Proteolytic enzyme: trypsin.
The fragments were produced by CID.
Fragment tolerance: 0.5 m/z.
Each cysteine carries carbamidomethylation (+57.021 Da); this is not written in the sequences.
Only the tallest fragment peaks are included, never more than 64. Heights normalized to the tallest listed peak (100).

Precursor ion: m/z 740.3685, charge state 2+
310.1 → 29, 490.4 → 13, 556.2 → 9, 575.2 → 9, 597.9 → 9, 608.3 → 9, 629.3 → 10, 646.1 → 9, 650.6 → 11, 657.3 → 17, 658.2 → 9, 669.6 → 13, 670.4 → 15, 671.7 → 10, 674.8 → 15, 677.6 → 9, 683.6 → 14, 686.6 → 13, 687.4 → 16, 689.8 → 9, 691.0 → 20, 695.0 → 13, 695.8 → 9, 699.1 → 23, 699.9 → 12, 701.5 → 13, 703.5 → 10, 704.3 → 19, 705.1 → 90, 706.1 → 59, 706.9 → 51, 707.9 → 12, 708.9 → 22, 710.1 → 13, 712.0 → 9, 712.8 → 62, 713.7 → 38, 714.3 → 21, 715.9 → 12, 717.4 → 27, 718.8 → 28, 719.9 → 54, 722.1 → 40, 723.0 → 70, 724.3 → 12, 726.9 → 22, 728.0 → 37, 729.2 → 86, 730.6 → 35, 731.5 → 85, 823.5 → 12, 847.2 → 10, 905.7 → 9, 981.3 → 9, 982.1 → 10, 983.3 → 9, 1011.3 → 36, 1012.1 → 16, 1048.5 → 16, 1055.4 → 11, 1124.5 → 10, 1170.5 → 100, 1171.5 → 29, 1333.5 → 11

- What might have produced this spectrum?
  (pyro)-QFIERPGIMDYK
Confidence: secure

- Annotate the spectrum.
  y2+	310.1
y4+	556.2
y7+	823.5
y8++	490.4
b5+	657.3
b9+	1055.4
b10+	1170.5
b11+	1333.5
a5+	629.3
parent-H2O++	731.5
b5+ isotope	658.2
b10+ isotope	1171.5